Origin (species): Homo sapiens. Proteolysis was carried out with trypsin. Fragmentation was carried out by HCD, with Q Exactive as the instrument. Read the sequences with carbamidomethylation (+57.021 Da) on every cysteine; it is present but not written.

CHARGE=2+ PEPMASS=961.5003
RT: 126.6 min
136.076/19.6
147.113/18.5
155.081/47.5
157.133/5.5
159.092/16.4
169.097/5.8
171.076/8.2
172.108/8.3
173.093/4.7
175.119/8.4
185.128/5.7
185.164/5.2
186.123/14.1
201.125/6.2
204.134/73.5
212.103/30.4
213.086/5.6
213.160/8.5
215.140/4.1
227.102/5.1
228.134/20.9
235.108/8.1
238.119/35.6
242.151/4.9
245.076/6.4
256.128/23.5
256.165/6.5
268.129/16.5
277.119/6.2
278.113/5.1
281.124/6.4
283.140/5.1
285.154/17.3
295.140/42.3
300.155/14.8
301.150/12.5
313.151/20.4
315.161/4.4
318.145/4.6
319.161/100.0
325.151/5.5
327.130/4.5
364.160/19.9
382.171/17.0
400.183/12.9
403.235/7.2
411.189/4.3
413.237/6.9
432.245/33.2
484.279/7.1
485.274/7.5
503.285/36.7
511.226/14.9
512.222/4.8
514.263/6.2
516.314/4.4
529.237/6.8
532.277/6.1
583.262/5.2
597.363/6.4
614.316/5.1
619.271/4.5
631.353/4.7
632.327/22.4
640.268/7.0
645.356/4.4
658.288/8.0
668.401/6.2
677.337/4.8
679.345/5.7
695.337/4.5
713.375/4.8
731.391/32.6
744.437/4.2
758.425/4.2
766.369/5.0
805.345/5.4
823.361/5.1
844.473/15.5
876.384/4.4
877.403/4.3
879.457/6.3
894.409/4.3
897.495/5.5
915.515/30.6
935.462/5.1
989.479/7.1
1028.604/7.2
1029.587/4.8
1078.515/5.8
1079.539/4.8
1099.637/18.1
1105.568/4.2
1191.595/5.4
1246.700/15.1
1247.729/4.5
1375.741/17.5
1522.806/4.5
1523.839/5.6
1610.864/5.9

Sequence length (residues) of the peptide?
19 residues long.

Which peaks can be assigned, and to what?
  319.16 y3
  204.13 y2
  155.08 b2
  295.14 b4-18
  503.29 y5
  238.12 internal PGT-18
  432.25 y4
  731.39 y7
  915.52 y9
  212.10 b3
  256.13 internal PGT
  632.33 y6
  313.15 b4
  147.11 y1
  1099.64 y11
  1375.74 y13
  285.15 a4
  382.17 b5-18
  844.47 y8
  1246.70 y12
  300.16 internal VEA
  186.12 y2-18
  400.18 b5
  301.15 y3-18
  213.16 internal IV
  235.11 internal SF
  658.29 b7-18
  403.24 internal FALA
  1028.60 y10
  989.48 b10-18
  413.24 internal AIVE
  529.24 b6-18
  256.17 internal ALA
  277.12 internal FE
  1078.52 b11
  185.13 internal AL
  157.13 internal AL-28
  897.50 y9-18
  1191.60 b12
  805.35 b8-18
  185.16 internal IV-28
  823.36 b8
  614.32 y6-18
  713.38 y7-18
  619.27 internal PGTSFE
  1522.81 y14
  876.38 b9-18
  894.41 b9

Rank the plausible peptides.
GPGTSFEFALAIVEALN(+0.98)GK, 99%

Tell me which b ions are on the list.
b2, b3, b4, b5, b8, b9, b11 and b12.

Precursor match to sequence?
Theoretical m/z 961.4989; mass error +1.4 ppm.